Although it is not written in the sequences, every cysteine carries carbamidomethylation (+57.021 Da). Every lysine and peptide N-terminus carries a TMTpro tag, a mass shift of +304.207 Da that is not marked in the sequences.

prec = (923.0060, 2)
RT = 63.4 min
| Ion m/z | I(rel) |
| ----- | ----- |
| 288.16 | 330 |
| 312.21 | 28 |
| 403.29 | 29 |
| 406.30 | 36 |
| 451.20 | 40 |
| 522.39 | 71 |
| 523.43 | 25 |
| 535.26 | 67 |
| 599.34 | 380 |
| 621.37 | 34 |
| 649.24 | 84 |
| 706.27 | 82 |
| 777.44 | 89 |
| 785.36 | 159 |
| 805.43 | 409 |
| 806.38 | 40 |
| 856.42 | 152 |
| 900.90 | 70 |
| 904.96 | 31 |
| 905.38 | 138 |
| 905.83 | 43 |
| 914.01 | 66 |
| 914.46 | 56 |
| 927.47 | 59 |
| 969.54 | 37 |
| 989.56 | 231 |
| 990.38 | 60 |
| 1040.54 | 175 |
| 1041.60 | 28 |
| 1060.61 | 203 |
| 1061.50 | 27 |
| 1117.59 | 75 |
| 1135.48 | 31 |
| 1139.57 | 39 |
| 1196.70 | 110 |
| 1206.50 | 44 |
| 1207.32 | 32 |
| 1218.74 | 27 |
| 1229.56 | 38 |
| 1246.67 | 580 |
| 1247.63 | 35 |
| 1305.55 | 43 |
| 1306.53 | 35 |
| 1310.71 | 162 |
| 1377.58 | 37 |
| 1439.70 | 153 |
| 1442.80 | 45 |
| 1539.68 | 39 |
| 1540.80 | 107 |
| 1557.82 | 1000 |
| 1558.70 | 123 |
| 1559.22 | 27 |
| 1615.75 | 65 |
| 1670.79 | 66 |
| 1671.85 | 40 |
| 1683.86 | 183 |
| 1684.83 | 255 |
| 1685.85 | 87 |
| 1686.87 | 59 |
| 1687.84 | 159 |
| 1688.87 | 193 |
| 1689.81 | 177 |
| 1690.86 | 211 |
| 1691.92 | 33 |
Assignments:
288.16  y2
403.29  y3
406.30  b1
535.26  b2
599.34  y5
621.37  a3
649.24  b3
706.27  b4
777.44  a5
785.36  y7
805.43  b5
806.38  b5 isotope
856.42  y8
914.01  parent-H2O(2+)
927.47  y9
989.56  b7
990.38  b7 isotope
1040.54  y10
1041.60  y10 isotope
1060.61  b8
1061.50  b8 isotope
1117.59  b9
1139.57  y11
1196.70  y12
1218.74  a10
1229.56  b10-NH3
1246.67  b10
1247.63  b10 isotope
1310.71  y13
1439.70  y14
1442.80  b12
1540.80  b13-NH3
1557.82  b13
1558.70  b13 isotope
1670.79  b14
1671.85  b14 isotope
Plausible peptides:
* TENGVIAAGEPVDLR (99%)
Formula: C73[13C]7H134N20[15N]2O27 | Monoisotopic mass: 1843.9964 Da | Precursor mass error: +0.6 ppm | Explained intensity: 70% | Backbone bonds with an ion: 13 of 14 | From protein: Putative cytochrome P450 hydroxylase (KY5_0744, A0A291Q2D2) | Protein positions: 139-153 | Organism: Streptomyces formicae

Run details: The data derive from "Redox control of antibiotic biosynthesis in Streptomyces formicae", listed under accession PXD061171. The biological source of the sample is Streptomyces formicae. Conditions of this sample: material: whole-cell biomass; medium: SFM agar; time: 5 days growth. Protein cleavage by trypsin. The spectra come from Orbitrap Eclipse, and fragmentation was by CID. MS2 resolution: low (0.5 m/z tolerance).